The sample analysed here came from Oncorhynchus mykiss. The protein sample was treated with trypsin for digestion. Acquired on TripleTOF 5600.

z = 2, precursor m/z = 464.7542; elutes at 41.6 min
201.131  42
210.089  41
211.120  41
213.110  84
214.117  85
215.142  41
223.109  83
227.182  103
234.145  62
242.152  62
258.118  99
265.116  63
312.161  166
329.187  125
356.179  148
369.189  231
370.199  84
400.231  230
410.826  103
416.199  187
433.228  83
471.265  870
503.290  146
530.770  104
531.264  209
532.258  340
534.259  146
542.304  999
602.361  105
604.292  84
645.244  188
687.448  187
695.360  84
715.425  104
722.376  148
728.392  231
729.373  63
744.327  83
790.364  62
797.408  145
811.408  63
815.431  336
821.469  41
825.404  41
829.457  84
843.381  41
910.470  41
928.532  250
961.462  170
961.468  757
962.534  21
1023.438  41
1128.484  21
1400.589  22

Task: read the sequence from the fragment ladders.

The neutral mass of the precursor (m/z 464.7542, 2+) is 927.494 Da.

Start at 19.018 (water plus a proton) and follow the y series from the C-terminus:
y 329.187: +310.169 = a stretch of undetermined residues
y 400.231: +71.044 = A
y 471.265: +71.034 = A
y 542.304: +71.039 = A
y 728.392: +186.088 = W
y 815.431: +87.039 = S
From the final y ion to the full peptide (MH+): 113.07 = L/I

Putting the steps together: LSWAAA[310.169]. This is not a full sequence. Mass does not tell L from I, so L stands for either.

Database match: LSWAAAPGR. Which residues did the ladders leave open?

- PGR: calculated 310.175, observed 310.169
The peptide's calculated mass is 927.493 Da.

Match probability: 0.99
Matched peaks: 214.117 = internal-AAA, 312.161 = y3-NH3, 329.187 = y3, 356.179 = y7-NH3^2+, 369.189 = b3-H2O, 400.231 = y4, 471.265 = y5, 542.304 = y6, 728.392 = y7, 797.408 = y8-H2O, 815.431 = y8